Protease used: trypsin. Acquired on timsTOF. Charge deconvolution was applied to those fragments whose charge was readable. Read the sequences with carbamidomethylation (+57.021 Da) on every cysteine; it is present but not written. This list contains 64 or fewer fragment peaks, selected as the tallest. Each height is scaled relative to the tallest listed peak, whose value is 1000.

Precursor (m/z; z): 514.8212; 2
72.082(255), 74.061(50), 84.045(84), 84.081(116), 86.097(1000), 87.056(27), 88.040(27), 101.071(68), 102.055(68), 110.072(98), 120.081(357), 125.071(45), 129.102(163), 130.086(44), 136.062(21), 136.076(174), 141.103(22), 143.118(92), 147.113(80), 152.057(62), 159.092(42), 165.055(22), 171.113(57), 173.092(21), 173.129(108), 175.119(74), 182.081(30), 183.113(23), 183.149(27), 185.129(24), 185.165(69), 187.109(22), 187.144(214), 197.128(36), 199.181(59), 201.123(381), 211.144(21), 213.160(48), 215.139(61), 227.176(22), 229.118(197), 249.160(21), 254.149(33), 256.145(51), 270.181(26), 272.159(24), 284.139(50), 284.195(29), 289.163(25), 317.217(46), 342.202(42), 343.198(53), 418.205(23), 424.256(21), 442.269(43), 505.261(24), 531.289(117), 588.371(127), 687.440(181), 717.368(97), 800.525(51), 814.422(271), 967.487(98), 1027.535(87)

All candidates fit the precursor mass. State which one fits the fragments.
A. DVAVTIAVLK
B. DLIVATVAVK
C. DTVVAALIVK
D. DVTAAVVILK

Answer: B (DLIVATVAVK). How many b and y ions match? 1 for A, 7 for B, 1 for C and 1 for D.

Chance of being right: 99%
Assigned peaks: 86.097 = immonium L/I, 201.123 = a2, 72.082 = immonium V, 229.118 = b2, 687.440 = y7, 129.102 = y1-H2O, 588.371 = y6, 84.081 = immonium K-NH3, 143.118 = int. VA-CO, 147.113 = y1, 185.165 = int. IV-CO, 199.181 = int. LI-CO, 171.113 = int. VA, 343.198 = int. ATVA, 800.525 = y8, 74.061 = immonium T, 213.160 = int. IV, 317.217 = y3, 130.086 = y1-NH3, 342.202 = b3, 254.149 = int. VAT-H2O, 284.195 = int. IVA, 88.040 = a1, 270.181 = int. VAV, 272.159 = int. VAT, 227.176 = int. LI, 173.092 = int. AT